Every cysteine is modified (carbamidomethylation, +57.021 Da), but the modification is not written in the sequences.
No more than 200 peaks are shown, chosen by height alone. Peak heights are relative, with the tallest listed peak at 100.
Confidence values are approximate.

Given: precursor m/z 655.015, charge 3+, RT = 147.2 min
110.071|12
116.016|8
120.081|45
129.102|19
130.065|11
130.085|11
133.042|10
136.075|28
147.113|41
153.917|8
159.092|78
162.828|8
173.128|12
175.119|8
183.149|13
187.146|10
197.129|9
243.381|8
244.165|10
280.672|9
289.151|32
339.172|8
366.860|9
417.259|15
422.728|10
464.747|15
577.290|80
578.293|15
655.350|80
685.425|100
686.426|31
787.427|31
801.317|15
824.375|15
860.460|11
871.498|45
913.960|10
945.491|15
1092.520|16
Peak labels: 147.11: y1 +K | 685.43: y6 | 871.50: y7 +W | 417.26: b3 +RFI | 577.29: b4 +C | 289.15: b4++ | 787.43: b6 +PL | 945.49: b8 +TG | 1092.52: b9 +M(+15.99) | 129.10: y1-H2O | 130.09: y1-NH3 | 464.75: b8-NH3++ | 120.08: imm(F) | 133.04: imm(C(cam)) | 159.09: imm(W) | 578.29: b4 iso1 | 686.43: y6 iso1
Match: RFICPLTGM(+15.99)WPINTLK 90%
PTMs: oxidation on M9
Formula: C90H143N23O22S2
Monoisotopic mass: 1962.0219 Da
Matched intensity: 66%
Backbone bonds with an ion: 7 of 15
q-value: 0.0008
Residues the ladder does not order: R1-I3, P5-L6, T7-G8, P11-L15

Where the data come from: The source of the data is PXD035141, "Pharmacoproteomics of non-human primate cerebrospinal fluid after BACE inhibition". Sample species: Macaca mulatta. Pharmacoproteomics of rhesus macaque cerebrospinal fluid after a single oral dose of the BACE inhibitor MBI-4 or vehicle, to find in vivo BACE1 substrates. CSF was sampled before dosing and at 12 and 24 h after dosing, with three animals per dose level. Experimental condition: material: cerebrospinal fluid. Enzymatic digestion was performed using trypsin. The measurements used Q Exactive as the mass spectrometer and HCD for fragmentation.